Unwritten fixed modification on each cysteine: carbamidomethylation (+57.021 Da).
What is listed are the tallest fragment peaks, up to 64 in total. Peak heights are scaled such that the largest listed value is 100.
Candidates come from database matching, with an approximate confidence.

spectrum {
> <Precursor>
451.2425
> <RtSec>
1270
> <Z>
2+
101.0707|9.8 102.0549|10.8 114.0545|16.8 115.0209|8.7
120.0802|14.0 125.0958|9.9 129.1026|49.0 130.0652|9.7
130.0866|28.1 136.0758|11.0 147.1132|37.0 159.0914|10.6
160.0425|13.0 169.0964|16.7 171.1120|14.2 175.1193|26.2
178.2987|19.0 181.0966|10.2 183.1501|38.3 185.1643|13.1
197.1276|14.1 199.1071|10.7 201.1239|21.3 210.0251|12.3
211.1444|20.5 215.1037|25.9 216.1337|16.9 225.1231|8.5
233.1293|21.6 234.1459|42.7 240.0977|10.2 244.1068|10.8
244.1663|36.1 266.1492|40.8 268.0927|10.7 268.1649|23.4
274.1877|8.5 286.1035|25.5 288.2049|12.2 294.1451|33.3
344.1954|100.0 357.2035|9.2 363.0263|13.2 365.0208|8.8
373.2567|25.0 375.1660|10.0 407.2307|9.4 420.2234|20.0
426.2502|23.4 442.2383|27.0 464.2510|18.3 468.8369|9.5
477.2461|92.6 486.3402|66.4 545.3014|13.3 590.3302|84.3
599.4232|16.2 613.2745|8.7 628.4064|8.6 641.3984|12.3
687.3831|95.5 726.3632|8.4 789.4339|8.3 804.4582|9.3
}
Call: [Acetyl]-ATPLGWSK, 0.99
Calculated mass: 900.4705 Da | Mass error: -0.1 ppm | Matched intensity: 57% | Bonds covered: 7 of 7 | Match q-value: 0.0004 | Protein: Spermatogenesis-associated protein 24 (SPATA24, Q86W54) | Location: 2-9 | Taxon: Homo sapiens | Residues whose order the peaks leave open: none
Fragment matches: 344.1954: y6++ | 687.3831: y6+ | 477.2461: y4+ | 590.3302: y5+ | 129.1026: y1-H2O+ | 234.1459: y2+ | 183.1501: int PL-CO | 147.1132: y1+ | 294.1451: b3-H2O+ | 130.0866: y1-NH3+ | 442.2383: precursor-H2O++ | 215.1037: b2+ | 268.1649: int PLG | 211.1444: int PL | 420.2234: y3+ | 464.2510: b5-H2O+ | 216.1337: y2-H2O+ | 114.0545: b1+ | 171.1120: int LG | 244.1068: int GW | 199.1071: int TP | 159.0914: imm W | 181.0966: int TP-H2O | 407.2307: b4-H2O+

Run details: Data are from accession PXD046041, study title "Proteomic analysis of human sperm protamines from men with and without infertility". Organism: Homo sapiens. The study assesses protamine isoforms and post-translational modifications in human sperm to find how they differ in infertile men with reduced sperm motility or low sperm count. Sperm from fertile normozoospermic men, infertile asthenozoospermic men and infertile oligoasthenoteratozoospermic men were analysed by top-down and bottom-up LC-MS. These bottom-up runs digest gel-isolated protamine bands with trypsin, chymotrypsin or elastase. Sample conditions: material: sperm; extract: acid-extracted protamines, gel bands of protamine 1 and 2. The digestion used trypsin. Source instrument: Orbitrap Fusion Lumos.